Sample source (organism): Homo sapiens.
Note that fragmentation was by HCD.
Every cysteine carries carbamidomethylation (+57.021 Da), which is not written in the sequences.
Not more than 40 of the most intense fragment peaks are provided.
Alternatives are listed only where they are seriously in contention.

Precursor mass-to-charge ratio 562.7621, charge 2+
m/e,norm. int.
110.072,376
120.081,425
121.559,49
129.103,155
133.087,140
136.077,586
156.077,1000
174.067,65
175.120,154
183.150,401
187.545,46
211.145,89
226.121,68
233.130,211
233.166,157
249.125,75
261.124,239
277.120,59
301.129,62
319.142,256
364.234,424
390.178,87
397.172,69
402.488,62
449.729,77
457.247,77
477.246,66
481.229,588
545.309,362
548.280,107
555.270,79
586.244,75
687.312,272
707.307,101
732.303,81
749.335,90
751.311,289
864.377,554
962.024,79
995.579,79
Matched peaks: y1 (156.077); y2 (319.142); y3 (390.178); y6 (751.311); y8^2 (481.229); b2 (261.124); y2-H2O (301.129); y6-CH4SO (687.312); b4-CH4SO (457.247); a2 (233.130); internal PI-CO (183.150); internal PI (211.145); imm(H) (110.072); imm(Y) (136.077)
Likeliest peptide: YPIM(ox)DVAYH - very strong
Mods: oxidation on M4
Formula: C52H73N11O15S
Monoisotopic mass: 1123.5008 Da
Precursor mass error: +7.8 ppm
Share of listed intensity explained: 55%
Backbone bonds with an ion: 6 of 8
From protein: Sphingomyelin phosphodiesterase 3 (SMPD3, Q9NY59)
Stretches of unproven order: M4-V6